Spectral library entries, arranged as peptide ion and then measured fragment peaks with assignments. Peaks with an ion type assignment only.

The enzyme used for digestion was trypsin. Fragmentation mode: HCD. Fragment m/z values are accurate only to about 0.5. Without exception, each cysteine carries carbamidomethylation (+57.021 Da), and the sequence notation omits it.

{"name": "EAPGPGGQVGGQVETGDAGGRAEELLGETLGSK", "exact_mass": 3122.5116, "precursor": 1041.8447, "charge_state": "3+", "peaks": [[147.03, 29, "y1"], [291.14, 84, "y3"], [505.24, 74, "y5"], [509.10, 26, "b6"], [794.85, 61, "y16(2+)"], [880.34, 38, "y18(2+)"], [917.32, 50, "y9"], [923.95, 29, "y29(3+)"], [931.42, 34, "y19(2+)"], [939.75, 27, "b21(2+)"], [943.12, 44, "y30(3+)"], [975.11, 100, "b22(2+)"], [1117.57, 56, "b13-NH3"], [1138.03, 41, "y23(2+)"], [1166.46, 82, "y24(2+)"], [1216.06, 80, "y25(2+)"], [1308.51, 35, "y27(2+)"], [1414.07, 46, "y30(2+)"]]}
Confidence in the match: 99%

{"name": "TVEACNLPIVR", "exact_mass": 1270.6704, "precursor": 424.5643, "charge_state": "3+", "peaks": [[158.02, 9, "y1-NH3"], [173.13, 45, "a2"], [175.08, 37, "y1"], [183.10, 39, "b2-H2O"], [201.10, 21, "b2"], [242.65, 9, "y4(2+)"], [257.13, 18, "y2-NH3"], [274.15, 13, "y2"], [330.07, 12, "b3"], [387.17, 13, "y3"], [401.21, 8, "b4"], [467.22, 7, "y4-NH3"], [484.26, 100, "y4"], [485.17, 8, "y4 13C"]]}
Confidence in the match: 99%

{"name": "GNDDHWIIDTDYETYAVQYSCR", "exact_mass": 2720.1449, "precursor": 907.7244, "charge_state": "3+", "peaks": [[158.04, 25, "y1-NH3"], [172.12, 24, "b2"], [175.07, 43, "y1"], [357.07, 21, "y5(2+)"], [422.11, 27, "y3"], [568.22, 26, "y4-NH3"], [585.15, 71, "y4"], [586.28, 29, "y4 13C"], [697.24, 33, "a6"], [713.26, 84, "y5"], [725.20, 28, "b6"], [812.34, 89, "y6"], [813.29, 33, "y6 13C"], [838.29, 39, "b7 or b14(2+)"], [883.29, 100, "y7"], [884.45, 58, "y7 13C"], [951.28, 21, "b8"], [1046.47, 43, "y8"], [1047.41, 27, "y8 13C"], [1049.34, 21, "b9-NH3"], [1147.41, 26, "y9"], [1258.58, 25, "y10-H2O"], [1276.61, 24, "y10"], [1277.58, 19, "y10 13C"], [1282.49, 47, "b11"], [1283.44, 32, "b11 13C"], [1445.53, 28, "b12"]]}
Confidence in the match: 99%

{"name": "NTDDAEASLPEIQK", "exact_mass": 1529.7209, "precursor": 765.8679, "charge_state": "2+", "peaks": [[129.08, 18, "y1-H2O"], [147.07, 12, "y1"], [188.06, 22, "a2"], [198.05, 8, "b2-H2O"], [199.03, 17, "b2-NH3"], [216.04, 22, "b2"], [257.14, 9, "y2-H2O"], [258.08, 19, "y2-NH3"], [275.14, 12, "y2"], [303.16, 13, "a3"], [314.20, 9, "b3-NH3"], [388.18, 16, "y3"], [428.14, 12, "b4-H2O"], [429.06, 13, "b4-NH3"], [446.03, 8, "b4"], [517.08, 6, "b5"], [614.27, 100, "y5"], [629.08, 12, "b6-NH3"], [727.34, 18, "y6"], [814.44, 33, "y7"], [885.43, 25, "y8"], [886.42, 8, "y8 13C"], [1014.51, 25, "y9"], [1085.53, 10, "y10"], [1315.58, 10, "y12"]]}
Confidence in the match: 99%